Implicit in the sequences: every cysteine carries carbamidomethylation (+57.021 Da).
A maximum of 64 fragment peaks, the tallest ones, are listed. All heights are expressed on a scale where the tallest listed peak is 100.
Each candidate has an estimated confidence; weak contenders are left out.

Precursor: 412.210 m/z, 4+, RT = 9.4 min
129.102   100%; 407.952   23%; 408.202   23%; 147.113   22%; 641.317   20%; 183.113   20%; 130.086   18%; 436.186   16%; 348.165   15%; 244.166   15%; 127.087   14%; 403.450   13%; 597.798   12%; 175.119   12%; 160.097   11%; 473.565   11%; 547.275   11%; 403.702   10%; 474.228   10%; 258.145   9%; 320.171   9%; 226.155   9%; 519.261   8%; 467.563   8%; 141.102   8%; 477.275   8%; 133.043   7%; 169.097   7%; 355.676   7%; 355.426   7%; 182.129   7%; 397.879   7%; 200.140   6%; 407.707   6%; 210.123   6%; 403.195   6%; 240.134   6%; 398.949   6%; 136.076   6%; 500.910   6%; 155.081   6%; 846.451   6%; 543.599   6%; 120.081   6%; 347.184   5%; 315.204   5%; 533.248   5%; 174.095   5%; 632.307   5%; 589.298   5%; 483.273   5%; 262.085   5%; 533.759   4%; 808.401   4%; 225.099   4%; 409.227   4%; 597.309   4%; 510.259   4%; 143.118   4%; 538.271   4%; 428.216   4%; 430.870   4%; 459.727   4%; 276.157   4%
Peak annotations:
  120.081 Imm-F
  129.102 y1-H2O
  130.086 y1-NH3
  133.043 Imm-C(cam)
  147.113 y1
  174.095 b3-H2O^2+
  200.140 a2
  210.123 b2-H2O
  258.145 y2-H2O
  276.157 y2
  347.184 b3-H2O
  348.165 b3-NH3
  355.426 y11^4+
  355.676 y11^4+ isotope
  407.707 parent-H2O^4+
  407.952 parent-NH3^4+
  408.202 parent-NH3^4+ isotope
  436.186 y3
  459.727 b8-NH3^2+
  473.565 y11^3+
  474.228 int STER
  538.271 y8-H2O^2+
  547.275 y8^2+
  597.309 b10-NH3^2+
  597.798 y9^2+
  632.307 y10-H2O^2+
  641.317 y10^2+
  808.401 y6
Call: QVHSTERPFKCEK (near certain, 99%)
Mods: only the fixed ones | Chemical formula: C70H112N22O22S | Theoretical neutral mass: 1644.8042 Da | Share of listed intensity explained: 58% | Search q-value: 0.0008 | Protein's organism: Homo sapiens

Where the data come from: Biological source: Homo sapiens. Protein digestion was performed with trypsin. The measurements used Orbitrap Exploris 480 as the mass spectrometer and HCD for fragmentation.